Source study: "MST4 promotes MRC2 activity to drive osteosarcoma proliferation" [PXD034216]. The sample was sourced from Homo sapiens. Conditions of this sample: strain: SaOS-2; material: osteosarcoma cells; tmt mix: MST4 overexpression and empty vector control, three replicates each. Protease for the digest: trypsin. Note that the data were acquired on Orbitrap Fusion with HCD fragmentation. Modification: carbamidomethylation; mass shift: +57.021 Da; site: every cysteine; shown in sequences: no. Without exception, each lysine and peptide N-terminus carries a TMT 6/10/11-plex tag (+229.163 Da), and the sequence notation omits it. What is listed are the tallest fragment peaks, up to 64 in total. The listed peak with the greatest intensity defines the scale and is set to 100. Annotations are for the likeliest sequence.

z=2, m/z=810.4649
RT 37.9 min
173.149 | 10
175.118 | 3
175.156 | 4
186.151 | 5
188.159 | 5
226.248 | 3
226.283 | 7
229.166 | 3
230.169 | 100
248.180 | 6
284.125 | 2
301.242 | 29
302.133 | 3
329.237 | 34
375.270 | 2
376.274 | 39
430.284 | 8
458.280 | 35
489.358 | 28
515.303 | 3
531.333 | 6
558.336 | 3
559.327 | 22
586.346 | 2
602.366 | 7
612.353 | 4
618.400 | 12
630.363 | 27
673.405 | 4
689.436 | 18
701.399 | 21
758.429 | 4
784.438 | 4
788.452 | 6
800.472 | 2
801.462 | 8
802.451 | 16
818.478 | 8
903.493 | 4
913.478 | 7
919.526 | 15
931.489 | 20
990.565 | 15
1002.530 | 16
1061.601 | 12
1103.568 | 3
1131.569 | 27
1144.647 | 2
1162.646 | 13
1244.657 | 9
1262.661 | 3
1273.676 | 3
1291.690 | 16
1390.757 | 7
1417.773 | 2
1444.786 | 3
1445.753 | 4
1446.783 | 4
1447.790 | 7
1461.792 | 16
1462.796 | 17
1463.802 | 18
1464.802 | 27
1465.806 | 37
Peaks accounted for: 376.274 y1 | 489.358 y2 | 618.400 y3 | 689.436 y4 | 818.478 y5 | 919.526 y6 | 990.565 y7 | 1061.601 y8 | 1162.646 y9 | 1291.690 y10 | 329.237 b1 | 458.280 b2 | 559.327 b3 | 630.363 b4 | 701.399 b5 | 802.451 b6 | 931.489 b7 | 1002.530 b8 | 1131.569 b9 | 1244.657 b10 | 800.472 y5-18 | 1144.647 y9-18 | 1273.676 y10-18 | 612.353 b4-18 | 784.438 b6-18 | 913.478 b7-18 | 301.242 a1 | 430.284 a2 | 531.333 a3 | 602.366 a4 | 673.405 a5 | 903.493 a7 | 1103.568 a9 | 801.462 prec-18^2 | 284.125 int(ETA-18) | 302.133 int(ETA) | 230.169 cleaved tag
Putative IDs:
1. VETAATEAELK [0.99]
Mods: only the fixed ones; Elemental formula: C65[13C]8H124N14[15N]2O24; Theoretical neutral mass: 1618.9183 Da; Mass error: -1.9 ppm; Share of listed intensity explained: 74%; Bonds covered: 10 of 10; Protein match: Nesprin-2 (SYNE2, Q8WXH0)